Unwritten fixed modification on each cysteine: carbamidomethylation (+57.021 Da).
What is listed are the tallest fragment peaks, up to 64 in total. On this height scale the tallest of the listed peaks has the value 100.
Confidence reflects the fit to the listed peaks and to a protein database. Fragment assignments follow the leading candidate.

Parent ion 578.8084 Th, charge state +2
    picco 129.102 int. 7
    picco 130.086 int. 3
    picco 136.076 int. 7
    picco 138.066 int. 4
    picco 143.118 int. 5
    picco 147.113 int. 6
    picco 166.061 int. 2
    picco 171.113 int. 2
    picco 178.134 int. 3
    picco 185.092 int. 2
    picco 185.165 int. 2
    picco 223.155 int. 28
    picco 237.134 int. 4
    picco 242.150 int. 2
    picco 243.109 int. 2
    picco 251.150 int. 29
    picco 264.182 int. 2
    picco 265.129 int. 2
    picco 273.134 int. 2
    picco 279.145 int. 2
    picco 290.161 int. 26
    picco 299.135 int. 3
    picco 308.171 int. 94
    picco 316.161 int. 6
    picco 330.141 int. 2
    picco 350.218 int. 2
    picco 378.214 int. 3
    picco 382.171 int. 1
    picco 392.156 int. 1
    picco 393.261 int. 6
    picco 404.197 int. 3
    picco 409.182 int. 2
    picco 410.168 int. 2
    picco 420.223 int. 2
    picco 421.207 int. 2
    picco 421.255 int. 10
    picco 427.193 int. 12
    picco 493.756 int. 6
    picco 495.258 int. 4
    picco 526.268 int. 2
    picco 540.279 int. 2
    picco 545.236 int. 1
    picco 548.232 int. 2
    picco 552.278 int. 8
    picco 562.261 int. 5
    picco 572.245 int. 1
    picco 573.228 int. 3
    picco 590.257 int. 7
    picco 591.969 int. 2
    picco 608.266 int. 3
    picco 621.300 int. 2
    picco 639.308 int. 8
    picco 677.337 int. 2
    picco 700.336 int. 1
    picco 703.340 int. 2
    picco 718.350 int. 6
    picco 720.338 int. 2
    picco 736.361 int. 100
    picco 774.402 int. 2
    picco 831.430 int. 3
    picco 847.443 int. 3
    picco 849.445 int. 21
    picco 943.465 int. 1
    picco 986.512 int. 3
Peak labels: y1-H2O at 129.102 | y1-NH3 at 130.086 | Imm-Y at 136.076 | a2 at 143.118 | y1 at 147.113 | b2 at 171.113 | int. PS at 185.092 | int. HL-CO at 223.155 | int. VH at 237.134 | int. GGQ at 243.109 | int. HL at 251.150 | b3-H2O at 290.161 | int. PSGG at 299.135 | b3 at 308.171 | int. SGGQ at 330.141 | int. VHL at 350.218 | a4 at 393.261 | y3-H2O at 420.223 | y3-NH3 at 421.207 | b4 at 421.255 | int. PSGGQ at 427.193 | y9^2 at 493.756 | y4 at 495.258 | y5 at 552.278 | int. PSGGQY at 590.257 | y6-H2O at 621.300 | y6 at 639.308 | y7-H2O at 718.350 | y7 at 736.361 | y8-H2O at 831.430 | b9 at 847.443 | y8 at 849.445 | y9 at 986.512
Peptide: AVHLPSGGQYK, probability 0.99
Mods: none
Molecular formula: C52H81N15O15
Monoisotopic mass: 1155.6037 Da
Matched intensity: 86%
Cleavages seen: 8 of 10
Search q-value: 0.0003
Protein: Gamma-crystallin S (CRYGS, P22914)
Protein positions: 85-95
Protein's organism: Homo sapiens

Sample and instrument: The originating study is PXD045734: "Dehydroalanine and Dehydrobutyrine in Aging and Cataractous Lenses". Sampled organism(s): Homo sapiens. Experimental condition: material: lens fiber cells; extract: urea-insoluble fraction. Protease for the digest: trypsin. Instrument: Q Exactive; fragmentation: HCD.